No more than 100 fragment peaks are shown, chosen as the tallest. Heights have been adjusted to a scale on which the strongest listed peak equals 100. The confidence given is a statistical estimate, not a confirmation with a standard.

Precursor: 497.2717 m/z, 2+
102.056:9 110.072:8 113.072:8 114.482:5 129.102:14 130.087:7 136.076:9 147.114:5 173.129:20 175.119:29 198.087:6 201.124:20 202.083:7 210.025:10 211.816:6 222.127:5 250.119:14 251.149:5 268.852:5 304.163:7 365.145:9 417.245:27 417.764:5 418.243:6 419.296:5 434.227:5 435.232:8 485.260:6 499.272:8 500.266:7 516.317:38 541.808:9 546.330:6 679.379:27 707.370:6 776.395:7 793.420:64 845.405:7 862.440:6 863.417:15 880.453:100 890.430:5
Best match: ISNYVIER (99%)
Calculated monoisotopic mass: 992.5291 Da
Error: -0.2 ppm
Peak assignments:
  175.12 y1
  304.16 y2
  417.25 y3
  516.32 y4
  679.38 y5
  793.42 y6
  880.45 y7
  201.12 b2
  776.40 y6-NH3
  862.44 y7-H2O
  173.13 a2
  202.08 internal SN
  365.15 internal SNY
  102.06 imm E
  136.08 imm Y

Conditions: The digest was prepared with trypsin. MS/MS on Q Exactive, fragmentation by HCD.